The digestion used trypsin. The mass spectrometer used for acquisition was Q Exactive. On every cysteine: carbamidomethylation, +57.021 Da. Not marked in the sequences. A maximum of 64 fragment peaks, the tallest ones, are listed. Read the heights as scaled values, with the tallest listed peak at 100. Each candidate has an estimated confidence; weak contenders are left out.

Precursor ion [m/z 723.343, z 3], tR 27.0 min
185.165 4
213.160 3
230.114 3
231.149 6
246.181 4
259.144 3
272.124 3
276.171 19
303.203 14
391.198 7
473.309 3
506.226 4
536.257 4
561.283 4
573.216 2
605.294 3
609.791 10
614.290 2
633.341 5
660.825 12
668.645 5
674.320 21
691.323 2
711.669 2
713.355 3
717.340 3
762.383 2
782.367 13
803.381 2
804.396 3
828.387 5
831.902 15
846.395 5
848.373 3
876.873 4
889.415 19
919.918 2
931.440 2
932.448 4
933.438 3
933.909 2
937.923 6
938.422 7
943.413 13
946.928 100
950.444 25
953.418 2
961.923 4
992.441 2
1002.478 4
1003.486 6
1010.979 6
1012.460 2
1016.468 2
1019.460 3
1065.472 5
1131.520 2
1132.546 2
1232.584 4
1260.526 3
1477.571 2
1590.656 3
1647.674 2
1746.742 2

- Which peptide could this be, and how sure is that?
  FKDDVNEVRN(deam)GMECGIGVK, 99%

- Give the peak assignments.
  246.181 y2 | 259.144 b2-NH3 | 276.171 b2 | 303.203 y3 | 391.198 b3 | 473.309 y5 | 506.226 b4 | 605.294 b5 | 609.791 b10++ | 633.341 y6 | 660.825 y12++ | 674.320 y18+++ | 717.340 precursor-H2O+++ | 762.383 y7 | 782.367 y14++ | 831.902 y15++ | 848.373 b7 | 876.873 b15++ | 889.415 y16++ | 937.923 y17-H2O++ | 938.422 y17-NH3++ | 946.928 y17++ | 950.444 y9 | 953.418 b17-NH3++ | 961.923 b17++ | 1010.979 y18++ | 1065.472 y10